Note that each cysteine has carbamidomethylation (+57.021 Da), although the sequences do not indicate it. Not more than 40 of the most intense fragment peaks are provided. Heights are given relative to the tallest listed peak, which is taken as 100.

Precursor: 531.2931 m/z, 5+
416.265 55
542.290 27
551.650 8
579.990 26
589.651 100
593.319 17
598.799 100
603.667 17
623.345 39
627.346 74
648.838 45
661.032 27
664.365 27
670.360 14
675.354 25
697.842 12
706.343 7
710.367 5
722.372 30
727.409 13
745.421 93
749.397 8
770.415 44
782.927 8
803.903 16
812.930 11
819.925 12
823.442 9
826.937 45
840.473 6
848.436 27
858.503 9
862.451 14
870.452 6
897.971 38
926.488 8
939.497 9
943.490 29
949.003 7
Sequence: AAGVEKGSKDPQQDKVGVITIDQLR - probable, 90%
Modified residues: none; Molecular formula: C113H194N34O39; Theoretical neutral mass: 2651.4242 Da; Mass error: +1.8 ppm; Intensity explained: 39%; Bond coverage: 9 of 24; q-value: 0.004; Residues whose order the peaks leave open: A1-D10, P11-Q13, K15-V16, I21-D22, Q23-R25
Assigned peaks: 745.421 (y6), 627.346 (y5-17), 416.265 (y3), 648.838 (b13^2+), 897.971 (b18^2+), 943.490 (b10), 848.436 (b17^2+), 670.360 (b20^3+), 727.409 (y6-18), 819.925 (b16^2+), 858.503 (y7), 706.343 (b14^2+)

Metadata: The sample analysed here came from Arabidopsis thaliana. Strep-Tactin XT affinity purification, SDS-PAGE, 6 gel slices per lane, in-gel trypsin digestion, nanoLC C18 100 min gradient, Q Exactive data-dependent MS/MS. Sample details: material: rosette leaf, StrepTactin affinity eluate. Digestion of the proteins employed trypsin. Spectrometer: Q Exactive.